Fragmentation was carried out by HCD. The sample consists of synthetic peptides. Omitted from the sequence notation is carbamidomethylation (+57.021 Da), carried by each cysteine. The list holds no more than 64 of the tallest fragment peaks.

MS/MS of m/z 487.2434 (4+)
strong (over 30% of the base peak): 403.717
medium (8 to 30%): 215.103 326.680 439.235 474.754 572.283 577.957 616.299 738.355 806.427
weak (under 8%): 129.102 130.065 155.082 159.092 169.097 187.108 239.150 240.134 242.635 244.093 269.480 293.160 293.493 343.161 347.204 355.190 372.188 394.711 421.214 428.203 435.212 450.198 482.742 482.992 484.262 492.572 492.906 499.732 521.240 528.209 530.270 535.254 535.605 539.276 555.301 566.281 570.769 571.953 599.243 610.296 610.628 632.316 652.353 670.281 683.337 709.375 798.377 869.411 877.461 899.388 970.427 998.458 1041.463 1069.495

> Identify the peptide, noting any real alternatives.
{"VDQKPDWEAAPGPAHTAR": "secure, 99%"}

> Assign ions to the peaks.
| m/z | ion |
|---|---|
| 155.08 | internal PG |
| 159.09 | W immonium |
| 169.10 | internal AP |
| 187.11 | a2 |
| 215.10 | b2 |
| 240.13 | internal AAP |
| 242.64 | y4^2+ |
| 244.09 | internal DQ |
| 269.48 | y8^3+ |
| 293.16 | y9^3+ |
| 326.68 | y6^2+ |
| 343.16 | b3 |
| 347.20 | y3 |
| 355.19 | y7^2+ |
| 372.19 | internal DQK |
| 394.71 | y8-18^2+ |
| 403.72 | y8^2+ |
| 435.21 | b7^2+ |
| 439.24 | y9^2+ |
| 474.75 | y10^2+ |
| 482.74 | prec-18^4+ |
| 482.99 | prec-18^4+ 13C |
| 484.26 | y4 |
| 492.57 | y14^3+ |
| 492.91 | y14^3+ 13C |
| 499.73 | b8^2+ |
| 528.21 | internal PDWE |
| 530.27 | y11-18^2+ |
| 535.25 | b9^2+ |
| 539.28 | y11^2+ |
| 555.30 | y5 |
| 570.77 | b10^2+ |
| 577.96 | y16^3+ |
| 599.24 | internal PDWEA |
| 610.30 | b11-18^2+ |
| 616.30 | y17^3+ |
| 632.32 | y12^2+ |
| 652.35 | y6 |
| 670.28 | internal PDWEAA |
| 683.34 | b6 |
| 709.38 | y7 |
| 738.36 | y14^2+ |
| 806.43 | y8 |
| 869.41 | b7 |
| 877.46 | y9 |
| 998.46 | b8 |
| 1069.50 | b9 |

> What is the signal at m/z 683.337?
At m/z 683.337 the ion is b6, which denotes the first 6 residues (VDQKPD), charge 1+.

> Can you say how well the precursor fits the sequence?
Expected m/z 487.2433; deviation +0.1 ppm.